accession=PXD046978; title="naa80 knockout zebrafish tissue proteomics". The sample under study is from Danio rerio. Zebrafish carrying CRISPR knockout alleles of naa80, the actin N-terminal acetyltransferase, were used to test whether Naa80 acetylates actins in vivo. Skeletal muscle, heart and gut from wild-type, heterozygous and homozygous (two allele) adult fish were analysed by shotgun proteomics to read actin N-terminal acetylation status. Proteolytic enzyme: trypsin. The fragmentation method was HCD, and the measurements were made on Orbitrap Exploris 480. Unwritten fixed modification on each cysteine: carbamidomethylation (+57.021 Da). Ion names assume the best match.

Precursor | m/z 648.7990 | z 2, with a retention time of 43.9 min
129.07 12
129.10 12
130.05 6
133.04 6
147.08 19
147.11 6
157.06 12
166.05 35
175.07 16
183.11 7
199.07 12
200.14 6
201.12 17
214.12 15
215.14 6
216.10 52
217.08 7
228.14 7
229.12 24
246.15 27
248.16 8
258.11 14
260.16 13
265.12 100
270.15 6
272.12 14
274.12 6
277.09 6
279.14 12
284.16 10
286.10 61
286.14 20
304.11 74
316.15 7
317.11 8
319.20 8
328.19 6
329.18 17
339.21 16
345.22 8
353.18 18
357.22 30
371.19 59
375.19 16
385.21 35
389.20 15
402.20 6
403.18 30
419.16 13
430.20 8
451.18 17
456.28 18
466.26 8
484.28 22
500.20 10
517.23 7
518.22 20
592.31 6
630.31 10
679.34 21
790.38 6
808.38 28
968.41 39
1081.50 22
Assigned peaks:
129.10,y1-H2O
133.04,immonium C(cam)
147.11,y1
199.07,b2-NH3
216.10,b2
248.16,y2
319.20,y3
329.18,b3
592.31,y5
679.34,y6
790.38,y7-H2O
808.38,y7
968.41,y8
1081.50,y9
Likeliest peptide: TNLCESSWATK - 99%
Chemical formula: C54H85N15O20S; Monoisotopic mass: 1295.5816 Da; Explained intensity: 20%; Backbone bonds with an ion: 8 of 10; Protein match: Alcohol dehydrogenase 8a (adh8a, Q6P0S5); Residues: 109-119; Organism: Danio rerio; Precursor neutral mass: 1295.583 Da; Order not shown by the fragments: T1-N2, S7-W8